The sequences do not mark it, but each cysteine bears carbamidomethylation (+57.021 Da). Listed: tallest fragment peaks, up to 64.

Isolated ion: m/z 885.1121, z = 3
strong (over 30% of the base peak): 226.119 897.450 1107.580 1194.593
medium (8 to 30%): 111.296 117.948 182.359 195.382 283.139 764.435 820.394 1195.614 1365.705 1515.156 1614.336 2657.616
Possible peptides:
  FIM[+15.9949]DTTLPEPQGISPIAFDFIER, probability 0.60
Neutral mass: 2652.314 Da
Fragment ions:
y7 897.45
y9 1107.58
y10 1194.59
b7-H2O 820.39
int. PQ 226.12
int. PQG 283.14

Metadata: The sample analysed here came from Trypanosoma brucei. Conditions of this sample: material: cells; time: bloodstream form. Cleavage enzyme: trypsin. Spectrometer: Q Exactive. Fragments with a clear isotope pattern were recalculated as singly charged ions.